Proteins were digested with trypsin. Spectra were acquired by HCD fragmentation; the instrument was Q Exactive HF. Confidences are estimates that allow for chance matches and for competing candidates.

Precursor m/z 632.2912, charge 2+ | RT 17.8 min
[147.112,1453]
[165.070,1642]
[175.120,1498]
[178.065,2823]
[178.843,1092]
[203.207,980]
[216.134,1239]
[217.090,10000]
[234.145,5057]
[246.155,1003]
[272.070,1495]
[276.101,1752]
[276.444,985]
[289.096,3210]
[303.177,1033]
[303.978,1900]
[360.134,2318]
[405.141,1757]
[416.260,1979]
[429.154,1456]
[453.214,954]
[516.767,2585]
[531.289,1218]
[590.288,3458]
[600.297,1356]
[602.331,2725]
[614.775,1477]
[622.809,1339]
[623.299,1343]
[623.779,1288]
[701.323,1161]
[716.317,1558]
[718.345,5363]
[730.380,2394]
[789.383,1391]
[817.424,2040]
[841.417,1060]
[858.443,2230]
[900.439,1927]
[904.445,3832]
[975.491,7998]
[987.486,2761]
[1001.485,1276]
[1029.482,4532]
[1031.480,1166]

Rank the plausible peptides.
{"C(+57.02)QASVQGASEAR": "99%"}

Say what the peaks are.
y1 175.120
y2 246.155
b2-NH3 272.070
b2 289.096
b3 360.134
b4-H2O 429.154
y6 590.288
precursor-NH3^2 623.779
y7-NH3 701.323
y7 718.345
y8 817.424
y9 904.445
y10 975.491

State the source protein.
Protein O-linked-mannose beta-1,4-N-acetylglucosaminyltransferase 2 (POMGNT2, Q5NDF2), residues 490 to 501; the same sequence is also encoded elsewhere (other genes: 1).